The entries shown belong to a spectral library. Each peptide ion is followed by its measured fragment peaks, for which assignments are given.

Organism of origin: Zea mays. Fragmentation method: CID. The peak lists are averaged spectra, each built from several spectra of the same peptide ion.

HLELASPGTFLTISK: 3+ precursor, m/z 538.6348
234.14 -- 214 = y_2
251.15 -- 295 = b_2
294.18 -- 143
347.23 -- 113 = y_3
362.18 -- 280 = b_3-H2O
380.18 -- 250 = b_3
448.27 -- 369 = y_4
482.27 -- 314 = y_9^2
493.27 -- 606 = b_4
536.30 -- 268
561.36 -- 502 = y_5
562.35 -- 211 = y_5 iso1
564.31 -- 851 = b_5
579.30 -- 291
599.31 -- 249
623.34 -- 427 = a_6
633.33 -- 562 = b_6-H2O
636.33 -- 143
637.34 -- 484
647.34 -- 174
651.34 -- 713 = b_6
692.39 -- 349
708.42 -- 462 = y_6
712.39 -- 163
721.41 -- 503
734.37 -- 342 = b_14^2
735.38 -- 460
750.43 -- 561
751.36 -- 246
793.43 -- 313
809.47 -- 282 = y_7
848.46 -- 999 = y_8-H2O
849.49 -- 437
852.46 -- 467
858.47 -- 115
864.43 -- 357
866.49 -- 603 = y_8
945.53 -- 203 = y_9-H2O
963.54 -- 353 = y_9
971.53 -- 124
Match probability: 0.99